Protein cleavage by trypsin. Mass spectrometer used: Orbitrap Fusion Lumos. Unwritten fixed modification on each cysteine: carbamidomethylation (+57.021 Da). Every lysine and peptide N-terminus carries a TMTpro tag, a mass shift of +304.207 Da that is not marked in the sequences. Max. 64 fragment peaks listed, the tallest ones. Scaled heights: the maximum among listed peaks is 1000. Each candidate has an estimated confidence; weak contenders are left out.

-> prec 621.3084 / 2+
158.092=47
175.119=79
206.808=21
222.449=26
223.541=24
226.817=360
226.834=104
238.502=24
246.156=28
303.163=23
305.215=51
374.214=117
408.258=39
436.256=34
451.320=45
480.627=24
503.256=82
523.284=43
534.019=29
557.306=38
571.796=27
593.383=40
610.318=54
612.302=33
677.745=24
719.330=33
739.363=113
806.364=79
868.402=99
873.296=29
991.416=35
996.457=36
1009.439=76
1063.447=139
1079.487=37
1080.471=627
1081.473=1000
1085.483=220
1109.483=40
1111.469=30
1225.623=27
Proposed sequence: MSSEEQAR, 0.99
Formula: C43[13C]7H85N13[15N]2O19S | Matched intensity: 24% | Cleavages seen: 7 of 7 | Specificity: one end was not made by the enzyme | Order not shown by the fragments: none
Assignments: 158.092 [y1-NH3]; 175.119 [y1]; 246.156 [y2]; 305.215 [whole tag]; 374.214 [y3]; 408.258 [a1]; 436.256 [b1]; 503.256 [y4]; 523.284 [b2]; 610.318 [b3]; 612.302 [prec-H2O++]; 719.330 [y6]; 739.363 [b4]; 806.364 [y7]; 868.402 [b5]; 996.457 [b6]